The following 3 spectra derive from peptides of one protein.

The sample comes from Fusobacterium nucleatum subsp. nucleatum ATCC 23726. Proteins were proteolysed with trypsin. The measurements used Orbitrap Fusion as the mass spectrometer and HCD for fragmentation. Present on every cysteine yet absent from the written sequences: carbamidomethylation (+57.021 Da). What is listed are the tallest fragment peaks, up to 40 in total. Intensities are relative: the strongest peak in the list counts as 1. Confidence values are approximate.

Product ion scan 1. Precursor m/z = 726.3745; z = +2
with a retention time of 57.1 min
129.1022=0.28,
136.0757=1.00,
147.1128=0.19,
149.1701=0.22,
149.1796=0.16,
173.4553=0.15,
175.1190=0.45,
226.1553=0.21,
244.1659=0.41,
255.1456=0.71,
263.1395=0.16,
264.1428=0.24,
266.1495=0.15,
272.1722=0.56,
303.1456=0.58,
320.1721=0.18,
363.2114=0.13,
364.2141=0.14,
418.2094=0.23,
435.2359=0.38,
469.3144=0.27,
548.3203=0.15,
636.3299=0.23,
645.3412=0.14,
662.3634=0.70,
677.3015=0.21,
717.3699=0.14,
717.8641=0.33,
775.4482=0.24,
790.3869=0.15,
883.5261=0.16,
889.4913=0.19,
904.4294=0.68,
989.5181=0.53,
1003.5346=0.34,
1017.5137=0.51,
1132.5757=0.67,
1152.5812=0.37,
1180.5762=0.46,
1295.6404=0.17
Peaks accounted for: Imm-Y at 136.0757, y1+ at 175.1190, y2-NH3+ at 255.1456, y2+ at 272.1722, b2-NH3+ at 303.1456, b2+ at 320.1721, y3-NH3+ at 418.2094, y3+ at 435.2359, y4+ at 548.3203, y10-NH3++ at 636.3299, y5-NH3+ at 645.3412, y5+ at 662.3634, b5+ at 677.3015, p-H2O++ at 717.3699, p-NH3++ at 717.8641, y6+ at 775.4482, b6+ at 790.3869, y7+ at 889.4913, b7+ at 904.4294, a8+ at 989.5181, y8+ at 1003.5346, b8+ at 1017.5137, y9+ at 1132.5757, a9+ at 1152.5812, b9+ at 1180.5762
Candidate: YRENNINIYPR (prob. 99%)

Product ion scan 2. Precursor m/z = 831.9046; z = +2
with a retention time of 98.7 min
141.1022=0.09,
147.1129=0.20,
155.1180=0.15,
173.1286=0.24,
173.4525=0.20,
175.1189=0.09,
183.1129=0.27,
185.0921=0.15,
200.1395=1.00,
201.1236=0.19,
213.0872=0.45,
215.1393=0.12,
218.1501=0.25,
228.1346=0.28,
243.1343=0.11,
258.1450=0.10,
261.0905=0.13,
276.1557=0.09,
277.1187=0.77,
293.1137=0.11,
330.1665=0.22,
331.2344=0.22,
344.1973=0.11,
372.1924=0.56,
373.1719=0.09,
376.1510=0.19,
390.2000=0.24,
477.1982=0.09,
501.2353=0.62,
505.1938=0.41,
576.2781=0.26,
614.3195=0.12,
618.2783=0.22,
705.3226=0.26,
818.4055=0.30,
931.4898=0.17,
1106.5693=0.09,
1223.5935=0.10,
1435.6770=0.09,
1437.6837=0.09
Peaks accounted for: y1+ at 147.1129, a2+ at 200.1395, b2+ at 228.1346, y2-H2O+ at 258.1450, y2+ at 276.1557, y3-H2O+ at 372.1924, y3-NH3+ at 373.1719, internal PDY at 376.1510, y3+ at 390.2000, internal PDYE at 505.1938, y4+ at 576.2781, internal PDYEI at 618.2783, y5+ at 705.3226, y6+ at 818.4055, y7+ at 931.4898, y9+ at 1223.5935, y11+ at 1435.6770
Candidate: NLPDYEIIEWNEK (prob. 99%)

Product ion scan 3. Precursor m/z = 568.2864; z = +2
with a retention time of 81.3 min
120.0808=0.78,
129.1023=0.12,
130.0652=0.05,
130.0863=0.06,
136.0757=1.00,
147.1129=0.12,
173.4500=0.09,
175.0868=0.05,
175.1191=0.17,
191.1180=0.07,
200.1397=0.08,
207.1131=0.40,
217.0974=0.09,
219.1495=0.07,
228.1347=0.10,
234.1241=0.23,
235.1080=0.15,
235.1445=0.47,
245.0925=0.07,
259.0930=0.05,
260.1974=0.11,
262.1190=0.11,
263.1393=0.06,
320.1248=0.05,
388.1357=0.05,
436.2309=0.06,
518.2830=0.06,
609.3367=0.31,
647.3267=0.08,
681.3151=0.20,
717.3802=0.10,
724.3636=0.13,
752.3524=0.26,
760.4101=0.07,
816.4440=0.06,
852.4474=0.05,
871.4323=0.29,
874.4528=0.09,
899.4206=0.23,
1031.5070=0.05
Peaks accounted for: Imm-F at 120.0808, y1-H2O+ at 129.1023, y1-NH3+ at 130.0863, y1+ at 147.1129, a2+ at 234.1241, b2-NH3+ at 245.0925, y2+ at 260.1974, b2+ at 262.1190, internal EEE at 388.1357, y4+ at 518.2830, y5+ at 647.3267, y6+ at 760.4101, y7+ at 874.4528
Candidate: NFNIEEELK (prob. 99%)
Probable co-eluting peptide: AYFANMNFR/2 at m/z 567.26, with y1+ at 175.1191, b2+ at 235.1080, y3+ at 436.2309, y5+ at 681.3151, y6+ at 752.3524, y7+ at 899.4206

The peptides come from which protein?
Glycosyltransferase (HMPREF0397_0555, D5RBH0).

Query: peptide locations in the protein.
NLPDYEIIEWNEK (29-41), NFNIEEELK (42-50), YRENNINIYPR (161-171).

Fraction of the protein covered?
They cover 33 of 243 residues (14%).